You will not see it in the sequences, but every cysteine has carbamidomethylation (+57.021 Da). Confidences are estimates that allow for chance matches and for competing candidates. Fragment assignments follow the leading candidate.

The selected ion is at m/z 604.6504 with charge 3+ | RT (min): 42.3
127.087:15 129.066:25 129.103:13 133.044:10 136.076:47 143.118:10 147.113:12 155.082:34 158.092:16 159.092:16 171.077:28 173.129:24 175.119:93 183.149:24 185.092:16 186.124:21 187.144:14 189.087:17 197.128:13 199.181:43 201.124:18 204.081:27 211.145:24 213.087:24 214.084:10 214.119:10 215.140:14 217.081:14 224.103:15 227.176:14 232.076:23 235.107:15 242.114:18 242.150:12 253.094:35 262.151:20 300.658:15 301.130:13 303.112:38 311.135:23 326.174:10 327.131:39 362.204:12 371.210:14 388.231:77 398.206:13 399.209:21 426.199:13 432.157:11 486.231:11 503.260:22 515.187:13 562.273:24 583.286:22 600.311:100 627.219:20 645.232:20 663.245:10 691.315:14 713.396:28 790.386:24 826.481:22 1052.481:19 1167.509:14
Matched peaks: 133.04 [a1]; 158.09 [y1-17]; 175.12 [y1]; 204.08 [a2]; 232.08 [b2]; 300.66 [y5^2]; 303.11 [b3]; 326.17 [int(LPD)]; 327.13 [int(PDN)]; 371.21 [y3-17]; 388.23 [y3]; 426.20 [int(PDNV)]; 432.16 [b4]; 486.23 [y4-17]; 503.26 [y4]; 583.29 [y5-17]; 600.31 [y5]; 645.23 [b7-18]; 663.25 [b7]; 713.40 [y6]; 826.48 [y7]
Likeliest peptide: CAAEGSSPLLLLPDNVR
Match probability: 99%
Modifications: only the fixed ones; Calculated mass: 1810.9247 Da

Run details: The sample comes from Homo sapiens. The sample: material: urinary exosomes. Proteins were proteolysed with trypsin. Fragmentation by HCD.